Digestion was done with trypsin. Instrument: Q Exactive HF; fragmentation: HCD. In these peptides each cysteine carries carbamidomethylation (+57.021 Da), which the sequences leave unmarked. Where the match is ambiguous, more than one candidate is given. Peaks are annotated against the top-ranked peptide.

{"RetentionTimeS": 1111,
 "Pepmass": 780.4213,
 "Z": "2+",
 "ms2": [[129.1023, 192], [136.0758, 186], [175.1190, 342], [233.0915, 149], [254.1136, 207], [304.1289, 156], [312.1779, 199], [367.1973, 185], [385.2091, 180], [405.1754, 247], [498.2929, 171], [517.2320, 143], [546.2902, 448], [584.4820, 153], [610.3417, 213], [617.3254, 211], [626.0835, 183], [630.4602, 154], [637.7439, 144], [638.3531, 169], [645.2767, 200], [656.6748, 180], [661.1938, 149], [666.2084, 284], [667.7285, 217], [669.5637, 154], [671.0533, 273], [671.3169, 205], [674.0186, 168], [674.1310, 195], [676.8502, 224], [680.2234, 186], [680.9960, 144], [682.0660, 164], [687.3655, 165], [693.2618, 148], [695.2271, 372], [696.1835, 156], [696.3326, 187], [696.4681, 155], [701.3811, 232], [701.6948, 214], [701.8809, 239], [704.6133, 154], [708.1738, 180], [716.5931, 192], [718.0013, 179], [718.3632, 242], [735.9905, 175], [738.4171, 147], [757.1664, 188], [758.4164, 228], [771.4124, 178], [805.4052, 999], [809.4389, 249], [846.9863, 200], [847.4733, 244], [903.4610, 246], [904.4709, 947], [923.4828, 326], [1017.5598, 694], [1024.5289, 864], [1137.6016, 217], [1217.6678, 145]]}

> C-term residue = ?
R (arginine).

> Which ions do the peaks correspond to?
175.1190 is y1 | 312.1779 is y2 | 546.2902 is y4 | 617.3254 is y5 | 718.3632 is y6 | 805.4052 is y7 | 904.4709 is y8 | 1017.5598 is y9 | 1217.6678 is y11 | 701.3811 is y13++ | 638.3531 is b7-H2O | 771.4124 is prec-H2O++ | 385.2091 is internal PSSL | 498.2929 is internal PSSLL | 701.8809 is y13++ iso1

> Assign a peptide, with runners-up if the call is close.
GTPSSLLVSTAPHHR, 0.99

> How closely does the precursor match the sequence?
Error +4.1 ppm vs. calculated m/z 780.4181.

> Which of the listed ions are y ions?
y1, y2, y4, y5, y6, y7, y8, y9, y11 and y13.

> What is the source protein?
Myotubularin-related protein 5 (SBF1, O95248), residues 1693 to 1707.